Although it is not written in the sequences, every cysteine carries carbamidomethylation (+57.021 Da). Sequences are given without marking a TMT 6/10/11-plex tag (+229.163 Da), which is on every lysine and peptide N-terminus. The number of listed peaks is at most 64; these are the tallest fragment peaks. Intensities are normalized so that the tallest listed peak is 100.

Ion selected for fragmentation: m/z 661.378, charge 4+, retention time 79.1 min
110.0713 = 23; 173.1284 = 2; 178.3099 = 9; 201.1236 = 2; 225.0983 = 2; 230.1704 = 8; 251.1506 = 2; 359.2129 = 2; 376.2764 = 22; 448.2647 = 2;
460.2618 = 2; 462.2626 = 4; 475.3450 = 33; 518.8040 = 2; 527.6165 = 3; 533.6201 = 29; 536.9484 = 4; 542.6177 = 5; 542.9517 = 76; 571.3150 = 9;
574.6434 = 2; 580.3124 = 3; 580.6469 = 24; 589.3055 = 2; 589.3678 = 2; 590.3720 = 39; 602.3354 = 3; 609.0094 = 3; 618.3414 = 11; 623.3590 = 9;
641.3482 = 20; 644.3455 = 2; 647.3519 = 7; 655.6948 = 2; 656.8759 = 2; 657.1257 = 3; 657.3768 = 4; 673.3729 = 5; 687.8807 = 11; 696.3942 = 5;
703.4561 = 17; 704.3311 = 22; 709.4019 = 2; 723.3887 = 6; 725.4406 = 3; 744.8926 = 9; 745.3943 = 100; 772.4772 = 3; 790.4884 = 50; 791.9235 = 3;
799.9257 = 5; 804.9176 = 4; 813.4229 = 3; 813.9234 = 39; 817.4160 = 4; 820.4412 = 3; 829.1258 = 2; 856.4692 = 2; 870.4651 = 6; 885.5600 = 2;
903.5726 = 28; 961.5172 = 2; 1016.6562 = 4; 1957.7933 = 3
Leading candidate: ETEDIAKEDHLLSIDVK
Match probability: 99%
Formula: C108[13C]12H199N24[15N]3O38; Monoisotopic mass: 2641.4783 Da; Intensity explained: 80%; Precursor neutral mass: 2641.483 Da; Order taken from the database: A6-K7
Assigned peaks:
immonium H: 110.0713
internal LS-CO: 173.1284
internal LS: 201.1236
whole tag: 230.1704
internal HL: 251.1506
b(1): 359.2129
y(1): 376.2764
b(2): 460.2618
y(2): 475.3450
b(10)^3+: 542.9517
b(11)^3+: 580.6469
b(3): 589.3055
y(3): 590.3720
internal KED: 602.3354
b(12)^3+: 618.3414
b(7)^2+: 623.3590
b(13)^3+: 647.3519
precursor-H2O^4+: 656.8759
precursor-NH3^4+: 657.1257
precursor-NH3^4+ isotope: 657.3768
internal AKED: 673.3729
b(8)^2+: 687.8807
y(4): 703.4561
b(4): 704.3311
b(15)^3+: 723.3887
b(9)^2+: 745.3943
y(5)-H2O: 772.4772
y(5): 790.4884
b(10)-H2O^2+: 804.9176
b(10)^2+: 813.9234
b(5): 817.4160
b(11)^2+: 870.4651
y(6)-H2O: 885.5600
y(6): 903.5726
b(13)-H2O^2+: 961.5172
y(7): 1016.6562

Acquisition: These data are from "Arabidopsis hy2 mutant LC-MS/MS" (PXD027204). The analysed material came from Arabidopsis thaliana. Sample conditions: strain: Col-4; material: seedlings; genotype: wild type; medium: half-strength Murashige and Skoog, 1% sucrose, agar; fraction: 5. For digestion, trypsin was used. Run on Orbitrap Fusion Lumos, fragmented with HCD.